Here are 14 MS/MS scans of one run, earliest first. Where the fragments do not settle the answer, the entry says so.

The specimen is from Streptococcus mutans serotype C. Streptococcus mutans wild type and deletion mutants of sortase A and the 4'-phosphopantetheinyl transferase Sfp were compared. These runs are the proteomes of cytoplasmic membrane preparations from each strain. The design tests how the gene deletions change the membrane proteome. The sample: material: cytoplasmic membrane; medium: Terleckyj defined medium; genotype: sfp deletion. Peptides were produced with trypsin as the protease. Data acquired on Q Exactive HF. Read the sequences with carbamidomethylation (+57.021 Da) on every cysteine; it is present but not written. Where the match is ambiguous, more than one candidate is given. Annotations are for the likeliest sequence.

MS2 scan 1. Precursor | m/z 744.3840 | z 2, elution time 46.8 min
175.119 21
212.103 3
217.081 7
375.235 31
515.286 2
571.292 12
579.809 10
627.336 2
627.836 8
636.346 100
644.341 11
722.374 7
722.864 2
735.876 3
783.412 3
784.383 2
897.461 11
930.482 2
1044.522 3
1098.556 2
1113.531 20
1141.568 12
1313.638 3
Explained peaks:
ion	m/z
y1	175.119
y3	375.235
y6	644.341
y10++	579.809
y11++	636.346
b2	217.081
b10	1113.531
b12	1313.638
y7-NH3	783.412
y8-NH3	930.482
y9-NH3	1044.522
y10-NH3	1141.568
y10-NH3++	571.292
y11-H2O++	627.336
y11-NH3++	627.836
p-NH3++	735.876
int(PN)	212.103
Sequence: TDIPNFRPGDTVR (prob. 0.90)
Intensity explained: 91%; From protein: Large ribosomal subunit protein bL19 (rplS, Q8DTP5); Location: 15-27; Neutral mass: 1486.753 Da

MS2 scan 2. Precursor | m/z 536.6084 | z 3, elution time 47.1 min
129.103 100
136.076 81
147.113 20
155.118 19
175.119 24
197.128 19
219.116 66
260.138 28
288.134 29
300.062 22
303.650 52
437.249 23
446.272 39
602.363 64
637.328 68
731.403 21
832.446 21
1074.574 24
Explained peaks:
ion	m/z
y1	147.113
y4	446.272
y6	602.363
y7	731.403
y8	832.446
y10	1074.574
y1-H2O	129.103
a2	219.116
Sequence: M[+15.9949]VTWLETEGVGNKK (prob. 0.90)
Intensity explained: 49%; From protein: Leucine--tRNA ligase (leuS, Q8DS85); Location: 396-409; Neutral mass: 1606.803 Da

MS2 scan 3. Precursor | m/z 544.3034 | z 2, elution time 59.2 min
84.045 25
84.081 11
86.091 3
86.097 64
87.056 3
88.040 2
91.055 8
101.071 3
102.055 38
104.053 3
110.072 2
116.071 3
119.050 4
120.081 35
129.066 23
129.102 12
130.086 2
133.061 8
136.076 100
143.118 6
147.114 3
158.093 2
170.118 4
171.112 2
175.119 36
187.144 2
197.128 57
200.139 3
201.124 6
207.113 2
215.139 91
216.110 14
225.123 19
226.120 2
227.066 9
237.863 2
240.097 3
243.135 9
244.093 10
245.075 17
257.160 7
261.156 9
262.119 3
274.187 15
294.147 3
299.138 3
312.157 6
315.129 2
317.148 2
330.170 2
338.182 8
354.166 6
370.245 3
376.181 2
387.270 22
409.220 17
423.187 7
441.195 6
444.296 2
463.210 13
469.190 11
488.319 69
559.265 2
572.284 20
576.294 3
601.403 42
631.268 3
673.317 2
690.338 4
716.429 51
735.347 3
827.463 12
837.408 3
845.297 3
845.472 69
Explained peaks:
ion	m/z
y1	175.119
y2	274.187
y3	387.270
y4	488.319
y5	601.403
y6	716.429
y7	845.472
b2	243.135
y1-NH3	158.093
y2-NH3	257.160
y3-NH3	370.245
y7-H2O	827.463
b2-H2O	225.123
b3-H2O	354.166
b4-H2O	469.190
a1	102.055
a2	215.139
int(ED-H2O)	227.066
int(ED)	245.075
immonium E-H2O	84.045
immonium L/I	86.097
immonium D	88.040
Sequence: EIEDITLVR (prob. 0.99)
Intensity explained: 57%; From protein: Argininosuccinate synthase (argG, Q8CWZ0); Location: 284-292; Neutral mass: 1086.592 Da

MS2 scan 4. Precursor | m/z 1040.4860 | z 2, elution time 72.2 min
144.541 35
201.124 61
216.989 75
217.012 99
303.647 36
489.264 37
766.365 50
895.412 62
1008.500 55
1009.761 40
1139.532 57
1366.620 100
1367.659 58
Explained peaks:
ion	m/z
y4	489.264
y6	766.365
y7	895.412
y8	1008.500
y9	1139.532
a2	201.124
Sequence: EVGNGQEGGLMIENYNDIK (prob. 0.90)
Intensity explained: 42%; From protein: Translation initiation factor IF-2 (infB, Q8DVP9); Location: 883-901; Neutral mass: 2078.957 Da

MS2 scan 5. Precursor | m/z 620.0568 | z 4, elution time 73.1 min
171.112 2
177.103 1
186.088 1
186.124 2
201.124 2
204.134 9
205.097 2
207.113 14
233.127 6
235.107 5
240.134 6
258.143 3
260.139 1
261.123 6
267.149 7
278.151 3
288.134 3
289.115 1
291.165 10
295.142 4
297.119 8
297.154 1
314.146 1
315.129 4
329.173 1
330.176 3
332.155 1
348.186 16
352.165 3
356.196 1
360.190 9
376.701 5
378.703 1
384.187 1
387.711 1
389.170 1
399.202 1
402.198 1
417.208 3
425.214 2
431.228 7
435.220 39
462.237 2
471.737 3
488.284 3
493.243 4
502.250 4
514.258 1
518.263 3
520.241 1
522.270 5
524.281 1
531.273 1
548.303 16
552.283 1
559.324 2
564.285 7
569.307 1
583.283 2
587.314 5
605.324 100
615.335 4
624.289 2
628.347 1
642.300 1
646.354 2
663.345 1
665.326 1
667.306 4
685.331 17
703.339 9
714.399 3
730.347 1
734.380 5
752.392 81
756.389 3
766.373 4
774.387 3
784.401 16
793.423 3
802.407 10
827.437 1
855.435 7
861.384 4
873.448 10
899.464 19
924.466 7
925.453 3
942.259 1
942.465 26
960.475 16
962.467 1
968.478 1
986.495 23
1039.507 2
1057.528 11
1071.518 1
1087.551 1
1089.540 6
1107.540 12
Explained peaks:
ion	m/z
y4	493.243
y5	564.285
b3	389.170
b4	502.250
b5	615.335
b6	714.399
Sequence: NHHLIVLAEGVMHGEEFAAQM[+15.9949]K (prob. 0.70) / NHHLIVLAEGVM[+15.9949]HGEEFAAQMK (prob. 0.20)
The peaks do not settle the modification site.
From protein: ATP-dependent 6-phosphofructokinase (pfkA, Q8DTX6); Location: 215-236; Neutral mass: 2476.198 Da
Probable second peptide in the scan: EGQKPYVASFFGLSGSGK (3+), giving y2 204.134, y3 291.165, b3 315.129, y4 348.186, y5 435.220, y6 548.303, y7 605.324, b6 703.339, y8 752.392, b7 802.407, b8 873.448, y9 899.464, b9 960.475, y10 986.495, y11 1057.528, b10 1107.540

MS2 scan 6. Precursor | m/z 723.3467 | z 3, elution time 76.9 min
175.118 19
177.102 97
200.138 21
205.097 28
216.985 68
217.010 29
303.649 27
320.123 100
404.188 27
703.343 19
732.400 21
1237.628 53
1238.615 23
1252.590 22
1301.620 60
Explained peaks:
ion	m/z
y1	175.118
y4	404.188
y6	703.343
b2	205.097
b3	320.123
b13-NH3	1301.620
a2	177.102
int(AK)	200.138
Sequence: GFDLGNAKPITM[+15.9949]GM[+15.9949]WIGGDR (prob. 0.90)
Intensity explained: 60%; From protein: Phosphoenolpyruvate carboxylase (ppc, Q8DV10); Location: 232-251; Neutral mass: 2167.018 Da

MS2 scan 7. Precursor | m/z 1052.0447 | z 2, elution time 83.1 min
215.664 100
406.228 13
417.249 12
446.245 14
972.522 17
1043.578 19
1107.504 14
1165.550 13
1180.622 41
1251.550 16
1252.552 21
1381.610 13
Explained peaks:
ion	m/z
y4	406.228
y10	972.522
y11	1043.578
y12	1180.622
Sequence: EATYTMLLHAGPEIAVASTK (prob. 0.60)
Neutral mass: 2102.075 Da

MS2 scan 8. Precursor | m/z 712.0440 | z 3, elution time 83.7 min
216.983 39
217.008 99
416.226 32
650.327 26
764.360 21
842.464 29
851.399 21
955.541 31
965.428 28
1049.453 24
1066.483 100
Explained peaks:
ion	m/z
y4	416.226
y6	650.327
y7	764.360
y8	851.399
y9	965.428
y10	1066.483
b8	842.464
b9	955.541
y10-NH3	1049.453
Sequence: LKTGDVVEIITNSNSFGPSR (prob. 0.90)
Intensity explained: 69%; From protein: GTP diphosphokinase (IGS65_007020, A0AAX1K114); Location: 444-463; Neutral mass: 2133.110 Da

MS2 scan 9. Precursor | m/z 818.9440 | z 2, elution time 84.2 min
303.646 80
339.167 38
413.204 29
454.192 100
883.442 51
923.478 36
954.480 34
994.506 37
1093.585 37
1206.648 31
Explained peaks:
ion	m/z
y8	923.478
y9	994.506
y10	1093.585
b4-H2O	413.204
Sequence: ETTVIVAFTNTAELK (prob. 0.60)
Neutral mass: 1635.873 Da

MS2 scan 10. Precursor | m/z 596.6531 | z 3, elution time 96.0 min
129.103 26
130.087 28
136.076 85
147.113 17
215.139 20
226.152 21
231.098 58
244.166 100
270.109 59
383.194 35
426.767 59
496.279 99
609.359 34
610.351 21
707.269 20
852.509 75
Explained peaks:
ion	m/z
y1	147.113
y2	244.166
y8	852.509
y8++	426.767
y14+++	496.279
b2	231.098
y1-H2O	129.103
y1-NH3	130.087
int(IT)	215.139
int(PGD)	270.109
int(PGDI)	383.194
int(PGDIII)	609.359
Sequence: TEAESFGITPGDIIIPK (prob. 0.90)
Intensity explained: 81%; From protein: Glutamyl aminopeptidase (pepA, A0AAX1K2Q9); Location: 148-164; Neutral mass: 1786.937 Da

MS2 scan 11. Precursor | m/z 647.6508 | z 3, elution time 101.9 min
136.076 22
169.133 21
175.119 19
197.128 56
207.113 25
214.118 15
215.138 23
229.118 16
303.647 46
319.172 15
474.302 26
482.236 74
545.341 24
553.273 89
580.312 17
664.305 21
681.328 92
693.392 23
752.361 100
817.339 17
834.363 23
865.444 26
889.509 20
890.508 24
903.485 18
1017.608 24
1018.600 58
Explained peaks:
ion	m/z
y1	175.119
y3	319.172
y4	482.236
y5	553.273
y6	681.328
y7	752.361
y8	865.444
b7	834.363
y6-NH3	664.305
b7-NH3	817.339
a2	207.113
int(EV)	229.118
immonium Y	136.076
Sequence: SFNQEEVIELAQAYSGR (prob. 0.99)
Intensity explained: 58%; From protein: Cystathionine beta-lyase (IGS65_001295, A0AAX1K315); Location: 178-194; Neutral mass: 1939.931 Da

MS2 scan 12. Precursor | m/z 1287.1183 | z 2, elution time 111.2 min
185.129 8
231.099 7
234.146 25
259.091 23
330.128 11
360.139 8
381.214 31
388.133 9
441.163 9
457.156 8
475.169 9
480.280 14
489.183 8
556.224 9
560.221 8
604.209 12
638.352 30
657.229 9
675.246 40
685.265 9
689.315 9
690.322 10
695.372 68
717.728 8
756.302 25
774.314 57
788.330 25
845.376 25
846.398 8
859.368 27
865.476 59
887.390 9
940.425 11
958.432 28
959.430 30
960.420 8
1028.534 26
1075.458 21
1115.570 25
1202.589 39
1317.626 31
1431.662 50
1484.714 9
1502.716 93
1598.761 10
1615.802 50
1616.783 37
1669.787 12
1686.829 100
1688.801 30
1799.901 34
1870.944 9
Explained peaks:
ion	m/z
y2	234.146
y3	381.214
y4	480.280
y6	638.352
y7	695.372
y9	865.476
y10	1028.534
y11	1115.570
y12	1202.589
y13	1317.626
y14	1431.662
y15	1502.716
y16	1615.802
y17	1686.829
y18	1799.901
y19	1870.944
b7	774.314
b8	887.390
b9	958.432
y15-H2O	1484.714
y16-NH3	1598.761
y17-NH3	1669.787
b5-H2O	556.224
b6-H2O	685.265
b7-H2O	756.302
b9-H2O	940.425
int(AI)	185.129
int(TE)	231.099
int(EE)	259.091
int(EEA)	330.128
int(TEE)	360.139
int(EEE)	388.133
int(DTEE)	475.169
int(TEEE)	489.183
b9 13C	959.430
Sequence: VDTEEEAIALANDSSYGLGGTVFSK (prob. 0.99)
Intensity explained: 77%; From protein: NAD-dependent succinate-semialdehyde dehydrogenase (IGS65_007430, A0AAX1K196); Location: 372-396; Neutral mass: 2572.222 Da

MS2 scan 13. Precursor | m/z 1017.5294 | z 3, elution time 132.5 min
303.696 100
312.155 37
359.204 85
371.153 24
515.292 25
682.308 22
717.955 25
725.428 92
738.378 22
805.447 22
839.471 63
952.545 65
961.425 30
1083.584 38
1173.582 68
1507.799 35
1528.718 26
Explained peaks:
ion	m/z
y3	359.204
y5	515.292
y7	725.428
y8	839.471
y10	1083.584
b10	1173.582
int(PVD)	312.155
int(PDGT)	371.153
Sequence: IVPVEDM[+15.9949]PYLPDGTPVDIMLNPLGVPSR (prob. 0.90)
Intensity explained: 56%; From protein: DNA-directed RNA polymerase subunit beta (rpoB, Q8DS46); Location: 934-961; Neutral mass: 3049.566 Da

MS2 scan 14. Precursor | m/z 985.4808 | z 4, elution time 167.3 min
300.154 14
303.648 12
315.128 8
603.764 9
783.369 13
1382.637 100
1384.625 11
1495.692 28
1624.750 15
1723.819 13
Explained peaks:
ion	m/z
y6	783.369
y11	1382.637
y13	1624.750
y14	1723.819
int(AVE)	300.154
int(NAE)	315.128
Sequence: ETAYNDAVEAAAIDLAVANAEIVELPEEMIHDEVQR (prob. 0.60)
Neutral mass: 3937.894 Da